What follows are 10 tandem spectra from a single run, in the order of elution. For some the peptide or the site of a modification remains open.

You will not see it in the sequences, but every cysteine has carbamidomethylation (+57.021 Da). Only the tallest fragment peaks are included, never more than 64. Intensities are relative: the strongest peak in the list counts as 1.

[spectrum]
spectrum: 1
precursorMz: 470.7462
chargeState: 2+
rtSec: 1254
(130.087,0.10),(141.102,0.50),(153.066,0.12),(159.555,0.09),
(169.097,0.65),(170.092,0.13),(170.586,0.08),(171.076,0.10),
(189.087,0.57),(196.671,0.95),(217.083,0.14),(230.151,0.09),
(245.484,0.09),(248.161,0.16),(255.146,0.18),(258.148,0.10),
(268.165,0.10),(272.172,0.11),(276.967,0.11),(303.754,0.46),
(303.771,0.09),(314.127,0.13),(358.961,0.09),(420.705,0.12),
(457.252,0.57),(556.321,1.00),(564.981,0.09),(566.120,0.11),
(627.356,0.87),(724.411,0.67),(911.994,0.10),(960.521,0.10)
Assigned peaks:
mz,ion
272.172,y2 +PR
457.252,y4 +GQ
556.321,y5 +V
627.356,y6 +A
724.411,y7 +P
217.083,b2 +SE
255.146,y2-NH3
189.087,a2
141.102,PA-CO internal
169.097,PA internal
268.165,PAV internal
Call: SEPAVGQPR - 0.99
Formula: C39H65N13O14
Theoretical neutral mass: 939.4774 Da
Error: +0.5 ppm
Order not fixed by the main ion series: S1-E2, G6-Q7, P8-R9

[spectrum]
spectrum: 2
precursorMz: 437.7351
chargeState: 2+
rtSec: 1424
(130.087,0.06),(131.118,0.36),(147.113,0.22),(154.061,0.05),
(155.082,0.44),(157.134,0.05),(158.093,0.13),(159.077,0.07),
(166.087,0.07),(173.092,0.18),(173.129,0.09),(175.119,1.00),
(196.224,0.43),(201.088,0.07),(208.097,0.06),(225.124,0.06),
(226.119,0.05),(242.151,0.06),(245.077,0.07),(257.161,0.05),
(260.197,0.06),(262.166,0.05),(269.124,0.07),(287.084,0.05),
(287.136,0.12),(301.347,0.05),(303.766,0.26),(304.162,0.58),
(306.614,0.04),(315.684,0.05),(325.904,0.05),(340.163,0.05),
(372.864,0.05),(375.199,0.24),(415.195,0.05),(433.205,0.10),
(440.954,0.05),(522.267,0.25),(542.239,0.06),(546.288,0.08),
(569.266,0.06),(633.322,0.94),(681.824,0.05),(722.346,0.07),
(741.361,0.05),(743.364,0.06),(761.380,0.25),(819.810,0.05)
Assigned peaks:
mz,ion
175.119,y1 +R
304.162,y2 +E
433.205,y3 +E
546.288,y4 +L
633.322,y5 +S
761.380,y6 +Q
242.151,b2 +IQ
158.093,y1-NH3
287.136,y2-NH3
415.195,y3-H2O
743.364,y6-H2O
225.124,b2-NH3
Call: IQSLEER - 0.80; alternatively LQSIEER - 0.20
The sequence fits with Ile and with Leu.

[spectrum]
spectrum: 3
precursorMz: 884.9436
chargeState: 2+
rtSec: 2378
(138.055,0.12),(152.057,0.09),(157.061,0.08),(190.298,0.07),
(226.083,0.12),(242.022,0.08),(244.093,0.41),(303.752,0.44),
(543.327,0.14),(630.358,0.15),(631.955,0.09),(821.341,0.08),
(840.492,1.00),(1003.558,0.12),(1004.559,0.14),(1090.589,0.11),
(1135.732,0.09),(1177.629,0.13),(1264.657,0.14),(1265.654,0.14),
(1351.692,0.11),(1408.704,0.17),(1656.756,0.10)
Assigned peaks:
mz,ion
543.327,y5
630.358,y6 +S
840.492,y8 +PI
1003.558,y9 +Y
1090.589,y10 +S
1177.629,y11 +S
1264.657,y12 +S
1351.692,y13 +S
1408.704,y14 +G
157.061,b2-H2O
244.093,b3-H2O
1004.559,y9 isotope
1265.654,y12 isotope
Call: SSSVGSSSSYPISPAVTR - 0.99
Formula: C74H121N21O29
Theoretical neutral mass: 1767.8639 Da
Error: +4.9 ppm
Order not fixed by the main ion series: S1-V4, P11-I12, P14-R18

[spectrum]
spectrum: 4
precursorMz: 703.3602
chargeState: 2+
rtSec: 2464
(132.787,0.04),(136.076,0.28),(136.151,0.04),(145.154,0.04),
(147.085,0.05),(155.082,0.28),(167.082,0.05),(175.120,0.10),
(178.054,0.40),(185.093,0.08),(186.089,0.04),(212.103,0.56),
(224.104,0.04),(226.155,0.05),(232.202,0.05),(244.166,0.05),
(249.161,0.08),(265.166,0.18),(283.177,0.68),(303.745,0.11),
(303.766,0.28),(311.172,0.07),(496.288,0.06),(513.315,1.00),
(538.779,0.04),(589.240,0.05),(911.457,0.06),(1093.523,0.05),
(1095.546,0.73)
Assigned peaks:
mz,ion
175.120,y1 +R
513.315,y4 +PLQ
911.457,y8
1095.546,y10 +PS
155.082,b2 +GP
212.103,b3 +G
311.172,b4 +V
496.288,y4-NH3
283.177,a4
167.082,PS-H2O internal
185.093,PS internal
Call: GPGVPSGPEDPLQR - 0.90
Formula: C60H96N18O21
Theoretical neutral mass: 1404.6997 Da
Error: +4.3 ppm
Order not fixed by the main ion series: G1-P2, P5-S6, G7-D10, P11-Q13

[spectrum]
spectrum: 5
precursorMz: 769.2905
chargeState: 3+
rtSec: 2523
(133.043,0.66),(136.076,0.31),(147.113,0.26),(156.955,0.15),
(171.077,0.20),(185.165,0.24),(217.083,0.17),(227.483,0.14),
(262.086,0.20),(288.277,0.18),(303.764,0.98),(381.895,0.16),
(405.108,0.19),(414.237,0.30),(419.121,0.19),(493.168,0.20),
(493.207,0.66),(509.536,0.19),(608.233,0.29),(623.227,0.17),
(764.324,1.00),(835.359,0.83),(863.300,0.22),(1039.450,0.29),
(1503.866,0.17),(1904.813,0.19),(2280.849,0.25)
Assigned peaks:
mz,ion
147.113,y1 +K
493.207,y4 +CGE
608.233,y5 +D
764.324,y7 +GV
835.359,y8 +A
1039.450,y10 +GF
419.121,b3 +CEE
863.300,b7
133.043,a1
262.086,a2
405.108,CDE internal
Call: CEEGQCVCDEGFAGVDCGEK - 0.90
Formula: C89H136N26O38S4
Theoretical neutral mass: 2304.8392 Da
Error: +4.6 ppm
Order not fixed by the main ion series: C1-E3, G4-V7, C8-E10, G11-F12, G14-V15, C17-E19

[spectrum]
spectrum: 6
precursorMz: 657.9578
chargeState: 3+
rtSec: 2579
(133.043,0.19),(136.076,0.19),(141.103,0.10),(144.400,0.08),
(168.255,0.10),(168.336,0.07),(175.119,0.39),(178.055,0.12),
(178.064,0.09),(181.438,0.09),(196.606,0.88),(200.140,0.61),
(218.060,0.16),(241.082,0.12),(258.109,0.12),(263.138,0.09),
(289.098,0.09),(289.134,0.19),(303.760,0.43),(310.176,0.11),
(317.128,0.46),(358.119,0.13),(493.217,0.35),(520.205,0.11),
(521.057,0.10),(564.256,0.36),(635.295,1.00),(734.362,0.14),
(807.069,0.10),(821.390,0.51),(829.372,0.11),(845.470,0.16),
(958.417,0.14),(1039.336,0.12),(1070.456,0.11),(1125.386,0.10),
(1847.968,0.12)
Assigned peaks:
mz,ion
175.119,y1 +R
493.217,y4 +SCA
564.256,y5 +A
635.295,y6 +A
734.362,y7 +V
821.390,y8 +S
218.060,b2 +CG
317.128,b3 +V
133.043,a1
289.134,a3
289.098,CQ internal
Call: CGVMASSGLCQSVAASCAR - 0.90
Formula: C75H130N26O28S4
Theoretical neutral mass: 1970.8431 Da
Error: +4.3 ppm
Order not fixed by the main ion series: C1-G2, M4-Q11, S16-A18

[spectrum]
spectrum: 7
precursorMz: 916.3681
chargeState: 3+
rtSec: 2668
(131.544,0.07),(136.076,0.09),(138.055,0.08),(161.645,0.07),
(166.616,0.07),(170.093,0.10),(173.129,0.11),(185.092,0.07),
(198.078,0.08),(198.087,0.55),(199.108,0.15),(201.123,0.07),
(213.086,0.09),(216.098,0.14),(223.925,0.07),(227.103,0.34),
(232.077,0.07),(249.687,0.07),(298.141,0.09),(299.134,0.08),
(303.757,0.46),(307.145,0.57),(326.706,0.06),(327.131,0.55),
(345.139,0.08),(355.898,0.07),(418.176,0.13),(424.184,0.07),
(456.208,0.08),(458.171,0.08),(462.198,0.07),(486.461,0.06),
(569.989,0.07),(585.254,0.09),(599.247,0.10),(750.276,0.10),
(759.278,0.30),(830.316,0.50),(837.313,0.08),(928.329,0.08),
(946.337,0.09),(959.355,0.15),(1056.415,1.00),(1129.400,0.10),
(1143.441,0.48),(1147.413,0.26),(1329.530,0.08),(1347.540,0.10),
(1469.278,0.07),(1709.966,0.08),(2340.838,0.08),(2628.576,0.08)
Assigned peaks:
mz,ion
307.145,y2 +CK
599.247,y4 +YE
759.278,y5 +C
830.316,y6 +A
959.355,y7 +E
1056.415,y8 +P
1143.441,y9 +S
216.098,b3 +GGT
345.139,b4 +E
418.176,y3-H2O
198.087,b3-H2O
327.131,b4-H2O
424.184,b5-H2O
173.129,SL-CO internal
185.092,PS internal
199.108,EP-CO internal
201.123,SL internal
227.103,EP internal
232.077,AC internal
298.141,PEA internal
456.208,PPSSS internal
458.171,PEAC internal
585.254,PPSSSE internal
750.276,PEACYE internal
136.076,imm. Y
Call: GGTEPPSSSEMDDNSLSPEACYECK - 0.90
Formula: C109H167N29O48S3
Theoretical neutral mass: 2746.0680 Da
Error: +5.2 ppm
Order not fixed by the main ion series: G1-T3, P5-L16, Y22-E23, C24-K25

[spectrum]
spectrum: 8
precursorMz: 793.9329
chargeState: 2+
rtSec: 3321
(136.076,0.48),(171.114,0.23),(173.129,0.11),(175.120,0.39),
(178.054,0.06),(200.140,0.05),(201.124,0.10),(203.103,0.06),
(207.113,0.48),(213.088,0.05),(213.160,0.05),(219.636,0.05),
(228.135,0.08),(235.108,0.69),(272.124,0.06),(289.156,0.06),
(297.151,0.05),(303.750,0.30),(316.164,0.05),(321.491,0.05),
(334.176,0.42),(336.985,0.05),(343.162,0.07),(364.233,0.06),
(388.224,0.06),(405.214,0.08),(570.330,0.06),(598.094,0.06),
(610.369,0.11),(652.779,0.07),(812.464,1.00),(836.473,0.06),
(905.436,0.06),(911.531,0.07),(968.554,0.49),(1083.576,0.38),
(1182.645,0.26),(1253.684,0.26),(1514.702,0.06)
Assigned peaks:
mz,ion
175.120,y1 +R
812.464,y7
911.531,y8 +V
968.554,y9 +G
1083.576,y10 +D
1182.645,y11 +V
1253.684,y12 +A
235.108,b2 +AY
334.176,b3 +V
405.214,b4 +A
570.330,y5-NH3
316.164,b3-H2O
207.113,a2
171.114,VA internal
272.124,VDG internal
343.162,AVDG internal
136.076,imm. Y
Call: AYVAVDGVPQGILER - 0.99
Formula: C71H115N19O22
Theoretical neutral mass: 1585.8464 Da
Error: +3.0 ppm
Order not fixed by the main ion series: A1-Y2, P9-E14

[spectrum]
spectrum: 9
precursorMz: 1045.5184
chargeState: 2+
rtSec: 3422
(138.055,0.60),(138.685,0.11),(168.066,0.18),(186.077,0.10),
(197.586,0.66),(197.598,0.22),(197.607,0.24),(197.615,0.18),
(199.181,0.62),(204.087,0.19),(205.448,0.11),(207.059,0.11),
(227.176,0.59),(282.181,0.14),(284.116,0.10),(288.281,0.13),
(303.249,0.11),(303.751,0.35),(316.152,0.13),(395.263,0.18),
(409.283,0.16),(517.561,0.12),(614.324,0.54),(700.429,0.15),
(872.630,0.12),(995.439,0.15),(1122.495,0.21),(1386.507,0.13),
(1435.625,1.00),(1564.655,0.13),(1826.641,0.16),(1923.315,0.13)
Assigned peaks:
mz,ion
614.324,y5
1122.495,y9
1435.625,y12 +PTD
1564.655,y13 +E
227.176,b2 +IL
409.283,b4-H2O
199.181,a2
316.152,SVE internal
Call: ILLSVEPTDQGCYPLNDR - 0.90
Formula: C90H144N24O31S
Theoretical neutral mass: 2089.0150 Da
Error: +3.5 ppm
Order not fixed by the main ion series: L3-V5, P7-D9, Q10-Y13, P14-R18

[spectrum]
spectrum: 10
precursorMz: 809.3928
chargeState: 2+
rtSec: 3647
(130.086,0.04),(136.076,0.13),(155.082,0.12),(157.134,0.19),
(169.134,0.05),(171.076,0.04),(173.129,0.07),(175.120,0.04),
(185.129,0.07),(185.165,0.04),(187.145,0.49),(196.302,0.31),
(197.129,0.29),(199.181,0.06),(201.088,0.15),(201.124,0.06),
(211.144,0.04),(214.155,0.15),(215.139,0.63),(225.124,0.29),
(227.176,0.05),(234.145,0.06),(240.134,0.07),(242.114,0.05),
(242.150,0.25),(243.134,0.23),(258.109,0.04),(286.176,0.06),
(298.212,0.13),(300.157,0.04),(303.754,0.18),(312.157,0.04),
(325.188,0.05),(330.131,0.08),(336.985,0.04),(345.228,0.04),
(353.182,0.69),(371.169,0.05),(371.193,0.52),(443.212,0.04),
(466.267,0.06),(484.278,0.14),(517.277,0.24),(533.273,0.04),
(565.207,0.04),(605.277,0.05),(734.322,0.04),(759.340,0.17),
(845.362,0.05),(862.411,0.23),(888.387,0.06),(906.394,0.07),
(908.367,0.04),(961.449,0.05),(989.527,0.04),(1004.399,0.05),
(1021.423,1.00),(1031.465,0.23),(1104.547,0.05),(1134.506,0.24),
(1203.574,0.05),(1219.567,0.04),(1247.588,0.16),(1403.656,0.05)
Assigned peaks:
mz,ion
1021.423,y8
1134.506,y9 +L
1247.588,y10 +I
243.134,b2 +EI
371.193,b3 +Q
484.278,b4 +I
1004.399,y8-NH3
225.124,b2-H2O
353.182,b3-H2O
466.267,b4-H2O
215.139,a2
199.181,IL-CO internal
211.144,LP internal
214.155,IQ-CO internal
227.176,IL internal
242.150,IQ internal
759.340,PFQRDD internal
Call: EIQILPFQRDDED - 0.90
Formula: C70H108N18O26
Theoretical neutral mass: 1616.7682 Da
Error: +1.7 ppm
Order not fixed by the main ion series: E1-I2, P6-D13

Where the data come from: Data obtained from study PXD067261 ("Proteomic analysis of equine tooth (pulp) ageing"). The sample originates from Equus caballus. The digestion used trypsin. Instrument for these spectra: Q Exactive HF.